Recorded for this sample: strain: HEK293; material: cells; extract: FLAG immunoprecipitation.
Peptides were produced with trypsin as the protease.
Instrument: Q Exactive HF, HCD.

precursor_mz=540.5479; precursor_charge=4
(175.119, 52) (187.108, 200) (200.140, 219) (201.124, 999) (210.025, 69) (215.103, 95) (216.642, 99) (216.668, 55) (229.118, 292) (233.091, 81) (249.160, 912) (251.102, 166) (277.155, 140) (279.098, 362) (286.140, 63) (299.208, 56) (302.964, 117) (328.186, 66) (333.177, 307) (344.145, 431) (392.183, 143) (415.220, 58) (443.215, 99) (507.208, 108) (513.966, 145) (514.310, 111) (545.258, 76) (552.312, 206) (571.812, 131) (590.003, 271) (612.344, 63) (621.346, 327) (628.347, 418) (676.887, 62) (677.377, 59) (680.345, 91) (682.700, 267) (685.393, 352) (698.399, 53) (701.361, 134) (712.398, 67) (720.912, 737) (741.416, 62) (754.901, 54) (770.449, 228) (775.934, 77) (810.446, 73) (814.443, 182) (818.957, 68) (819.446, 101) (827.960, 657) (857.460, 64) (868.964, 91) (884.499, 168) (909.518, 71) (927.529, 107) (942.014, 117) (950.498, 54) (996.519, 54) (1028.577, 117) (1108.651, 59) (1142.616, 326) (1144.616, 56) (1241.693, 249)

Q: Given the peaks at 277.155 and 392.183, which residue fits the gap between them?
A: Observed 115.028, residue mass 115.027, matched to aspartate (D).

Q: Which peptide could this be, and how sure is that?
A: LYDIDVAKVNTLIRPDGEK
Confidence: 99%
Alternative assignments: none

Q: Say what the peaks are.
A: 201.12: int(DI-CO); 249.16: a2; 720.91: y13++; 827.96: y15++; 344.15: int(DID); 628.35: y17+++; 279.10: int(YD); 685.39: y12++; 621.35: y11++; 1142.62: y10; 333.18: y3; 229.12: int(DI); 590.00: y16+++; 682.70: y18+++; 1241.69: y11; 770.45: y14++; 200.14: int(AK); 552.31: y15+++; 187.11: int(DV-CO); 814.44: y7; 884.50: y16++; 251.10: int(YD-CO); 513.97: y14+++; 392.18: b3; 277.16: b2; 701.36: y6; 571.81: y10++; 942.01: y17++; 1028.58: y9; 507.21: int(YDID); 927.53: y8; 819.45: y15-NH3++; 443.22: int(DIDV); 215.10: int(DV); 545.26: y5; 909.52: y8-H2O; 818.96: y15-H2O++; 712.40: y13-NH3++; 328.19: int(IDV); 286.14: int(DVA); 612.34: y11-H2O++; 676.89: y12-NH3++; 299.21: int(VAK)

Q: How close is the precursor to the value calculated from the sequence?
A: The calculated m/z equals 540.5481; accordingly, the error equals -0.4 ppm.

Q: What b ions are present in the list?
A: b2 and b3.

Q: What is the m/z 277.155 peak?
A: The ion observed at m/z 277.155 is b2. It represents the first 2 residues (LY), charge 1+.

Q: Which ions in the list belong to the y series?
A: y3, y5, y6, y7, y8, y9, y10, y11, y12, y13, y14, y15, y16, y17 and y18.